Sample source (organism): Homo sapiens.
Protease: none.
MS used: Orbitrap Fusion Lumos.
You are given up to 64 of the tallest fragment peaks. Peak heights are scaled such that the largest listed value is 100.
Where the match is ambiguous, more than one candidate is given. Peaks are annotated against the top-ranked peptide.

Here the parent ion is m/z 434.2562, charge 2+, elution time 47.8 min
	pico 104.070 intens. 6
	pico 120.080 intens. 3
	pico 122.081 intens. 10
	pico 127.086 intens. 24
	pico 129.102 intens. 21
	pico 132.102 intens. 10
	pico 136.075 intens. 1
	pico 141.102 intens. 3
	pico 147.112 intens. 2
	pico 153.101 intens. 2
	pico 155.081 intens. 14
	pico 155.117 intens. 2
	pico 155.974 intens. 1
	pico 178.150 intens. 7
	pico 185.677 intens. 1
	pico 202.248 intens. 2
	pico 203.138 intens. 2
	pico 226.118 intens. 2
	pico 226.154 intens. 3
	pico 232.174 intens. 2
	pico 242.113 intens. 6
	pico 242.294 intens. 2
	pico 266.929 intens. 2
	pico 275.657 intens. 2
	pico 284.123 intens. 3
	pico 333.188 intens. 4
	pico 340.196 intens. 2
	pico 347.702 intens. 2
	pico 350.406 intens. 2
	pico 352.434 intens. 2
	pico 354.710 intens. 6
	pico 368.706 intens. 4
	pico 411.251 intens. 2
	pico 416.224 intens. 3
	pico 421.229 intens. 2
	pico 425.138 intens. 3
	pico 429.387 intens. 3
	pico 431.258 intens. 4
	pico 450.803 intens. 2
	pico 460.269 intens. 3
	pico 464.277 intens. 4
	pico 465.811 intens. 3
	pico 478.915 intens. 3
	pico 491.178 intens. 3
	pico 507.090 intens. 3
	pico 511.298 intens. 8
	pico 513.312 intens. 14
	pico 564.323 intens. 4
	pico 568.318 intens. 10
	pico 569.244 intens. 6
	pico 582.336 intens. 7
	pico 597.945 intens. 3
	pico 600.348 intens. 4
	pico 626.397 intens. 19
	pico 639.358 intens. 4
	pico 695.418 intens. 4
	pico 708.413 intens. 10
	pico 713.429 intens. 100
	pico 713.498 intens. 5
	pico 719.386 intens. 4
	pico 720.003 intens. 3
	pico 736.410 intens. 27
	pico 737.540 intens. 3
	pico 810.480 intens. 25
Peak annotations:
ion	m/z
a2	127.09
y1	132.10
b2	155.08
y2	203.14
GPA internal	226.12
b3	242.11
b6-H2O^2+	275.66
b7^2+	333.19
b8^2+	368.71
b5	511.30
y5	513.31
b6	568.32
y6	626.40
y7-H2O	695.42
a8	708.41
y7	713.43
b8-NH3	719.39
b8	736.41
y8	810.48
Rank 1: GPSLRGPAL, probability 99%
Chemical formula: C38H66N12O11 | Calculated mass: 866.4974 Da | Precursor mass error: +0.5 ppm | Bond coverage: 8 of 8 | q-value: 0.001 | Species: Homo sapiens | Observed mass: 866.498 Da | Order not fixed by the main ion series: none